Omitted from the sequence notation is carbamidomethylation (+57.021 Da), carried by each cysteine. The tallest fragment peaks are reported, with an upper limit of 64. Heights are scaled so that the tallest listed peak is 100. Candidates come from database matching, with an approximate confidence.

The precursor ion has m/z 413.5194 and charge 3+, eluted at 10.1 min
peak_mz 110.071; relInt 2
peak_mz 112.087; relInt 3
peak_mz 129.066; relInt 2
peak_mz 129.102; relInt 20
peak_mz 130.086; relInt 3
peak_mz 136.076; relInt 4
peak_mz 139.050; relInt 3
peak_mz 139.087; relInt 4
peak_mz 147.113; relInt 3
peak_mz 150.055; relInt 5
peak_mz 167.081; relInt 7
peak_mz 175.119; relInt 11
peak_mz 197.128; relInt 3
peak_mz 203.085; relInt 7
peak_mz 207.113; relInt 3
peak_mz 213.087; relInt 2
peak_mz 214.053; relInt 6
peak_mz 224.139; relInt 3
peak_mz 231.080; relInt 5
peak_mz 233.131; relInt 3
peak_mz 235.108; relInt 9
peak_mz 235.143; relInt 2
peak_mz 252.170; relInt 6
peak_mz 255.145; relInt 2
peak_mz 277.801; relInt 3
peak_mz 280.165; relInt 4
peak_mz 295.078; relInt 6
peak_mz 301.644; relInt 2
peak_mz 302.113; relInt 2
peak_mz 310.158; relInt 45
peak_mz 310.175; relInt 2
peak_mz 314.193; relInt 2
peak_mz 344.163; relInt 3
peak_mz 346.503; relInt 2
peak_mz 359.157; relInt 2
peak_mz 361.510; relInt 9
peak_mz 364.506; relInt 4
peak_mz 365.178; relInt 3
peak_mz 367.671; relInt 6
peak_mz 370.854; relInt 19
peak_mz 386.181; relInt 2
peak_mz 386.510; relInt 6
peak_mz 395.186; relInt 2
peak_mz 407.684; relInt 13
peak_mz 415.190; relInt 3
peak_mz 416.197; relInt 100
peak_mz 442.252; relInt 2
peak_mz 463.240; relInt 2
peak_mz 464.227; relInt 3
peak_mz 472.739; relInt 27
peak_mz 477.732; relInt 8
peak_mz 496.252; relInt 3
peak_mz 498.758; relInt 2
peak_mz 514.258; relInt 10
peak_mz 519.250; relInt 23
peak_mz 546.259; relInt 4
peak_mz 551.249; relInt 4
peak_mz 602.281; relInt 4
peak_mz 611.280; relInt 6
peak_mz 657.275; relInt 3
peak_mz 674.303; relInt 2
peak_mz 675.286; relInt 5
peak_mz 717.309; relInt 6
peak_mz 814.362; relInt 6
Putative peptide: M[Oxidation]M[Oxidation]IPDCQRR
Est. probability: 99%
Modifications: oxidation on M1 and oxidation on M2; Elemental formula: C47H83N17O16S3; Calculated mass: 1237.5366 Da; Error: -0.2 ppm; Share of listed intensity explained: 57%; Backbone bonds with an ion: 6 of 8; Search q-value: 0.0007; Source protein: Tubulin-specific chaperone A (TBCA, O75347); Protein positions: 62-70; Measured neutral mass: 1237.536 Da; Stretches of unproven order: C6-R8
What each peak is: 175.119 (y1) | 310.158 (y4 2+) | 367.671 (y5 2+) | 416.197 (y6 2+) | 277.801 (y6 3+) | 472.739 (y7 2+) | 546.259 (y8 2+) | 364.506 (y8 3+) | 295.078 (b2) | 314.193 (y2-NH3) | 442.252 (y3-NH3) | 602.281 (y4-NH3) | 301.644 (y4-NH3 2+) | 717.309 (y5-NH3) | 359.157 (y5-NH3 2+) | 814.362 (y6-NH3) | 407.684 (y6-NH3 2+) | 464.227 (y7-NH3 2+) | 514.258 (y8-CH4SO 2+) | 231.080 (b2-CH4SO) | 344.163 (b3-CH4SO) | 213.087 (int PD) | 657.275 (int PDCQR) | 112.087 (immonium R-NH3)

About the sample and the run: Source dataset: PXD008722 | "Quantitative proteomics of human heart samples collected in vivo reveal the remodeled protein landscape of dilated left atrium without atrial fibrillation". Biological source: Homo sapiens. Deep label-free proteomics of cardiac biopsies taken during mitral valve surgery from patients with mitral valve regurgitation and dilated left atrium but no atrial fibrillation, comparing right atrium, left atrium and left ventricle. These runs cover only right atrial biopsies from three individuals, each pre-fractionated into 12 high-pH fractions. Sample conditions: material: right atrium biopsy; clinical group: mitral valve regurgitation; fraction: 11. The protease used was trypsin. Acquisition: HCD on Q Exactive.